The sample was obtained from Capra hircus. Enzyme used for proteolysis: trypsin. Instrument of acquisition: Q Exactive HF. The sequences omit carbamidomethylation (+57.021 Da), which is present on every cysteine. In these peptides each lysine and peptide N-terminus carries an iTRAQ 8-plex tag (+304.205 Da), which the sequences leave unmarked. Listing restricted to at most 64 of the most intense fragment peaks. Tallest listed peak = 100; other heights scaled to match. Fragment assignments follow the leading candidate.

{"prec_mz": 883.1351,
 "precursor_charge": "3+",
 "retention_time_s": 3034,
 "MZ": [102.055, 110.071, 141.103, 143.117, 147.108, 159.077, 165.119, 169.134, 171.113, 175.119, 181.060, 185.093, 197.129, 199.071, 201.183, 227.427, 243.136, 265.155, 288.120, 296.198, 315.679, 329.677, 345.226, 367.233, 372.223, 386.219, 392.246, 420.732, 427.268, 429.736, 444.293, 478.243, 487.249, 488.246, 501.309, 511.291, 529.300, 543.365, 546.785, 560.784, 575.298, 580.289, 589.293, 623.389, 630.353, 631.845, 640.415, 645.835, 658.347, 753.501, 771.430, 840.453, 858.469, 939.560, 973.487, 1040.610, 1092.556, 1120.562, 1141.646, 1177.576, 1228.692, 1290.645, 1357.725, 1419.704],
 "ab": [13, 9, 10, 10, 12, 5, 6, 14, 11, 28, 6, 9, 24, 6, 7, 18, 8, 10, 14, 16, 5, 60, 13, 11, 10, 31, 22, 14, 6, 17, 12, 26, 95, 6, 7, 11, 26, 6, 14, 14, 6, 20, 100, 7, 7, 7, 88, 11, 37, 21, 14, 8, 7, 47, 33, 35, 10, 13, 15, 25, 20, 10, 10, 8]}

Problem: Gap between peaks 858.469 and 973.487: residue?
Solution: The gap equals 115.018 and corresponds to aspartate (D), which has a residue mass of 115.027.

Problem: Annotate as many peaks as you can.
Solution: y1+ +R = 175.119, y3+ +AV = 345.226, y4+ +V = 444.293, y5+ +V = 543.365, y6+ +P = 640.415, y7+ +I = 753.501, y9+ +GE = 939.560, y10+ +T = 1040.610, y11+ +T = 1141.646, y12+ +S = 1228.692, y13+ +E = 1357.725, b1+ +S = 392.246, b2+ +H = 529.300, b2++ = 265.155, b3+ +E = 658.347, b3++ = 329.677, b4+ +L = 771.430, b4++ = 386.219, b5+ +S = 858.469, b5++ = 429.736, b6+ +D = 973.487, b6++ = 487.249, b7+ +F = 1120.562, b7++ = 560.784, b8+ +G = 1177.576, b8++ = 589.293, b9+ +L = 1290.645, b9++ = 645.835, b10+ +E = 1419.704, y4-NH3+ = 427.268, y6-NH3+ = 623.389, b2-H2O+ = 511.291, b5-H2O+ = 840.453, b5-H2O++ = 420.732, b6-H2O++ = 478.243, b8-H2O++ = 580.289, a2+ = 501.309, a3+ = 630.353, a7+ = 1092.556, int GL-CO = 143.117, int TG = 159.077, int PV-CO = 169.134, int GL = 171.113, int PV = 197.129, int EL = 243.136, int TGE = 288.120, int PVV = 296.198, int PVVA = 367.233, imm(E) = 102.055, imm(H) = 110.071

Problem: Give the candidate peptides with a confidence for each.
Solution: SHELSDFGLESTTGEIPVVAVR
Probability: 0.99

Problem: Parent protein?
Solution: Protein disulfide-isomerase (A0A8C2RAB3), residues 308 to 329; number of other genes with the same peptide: 2.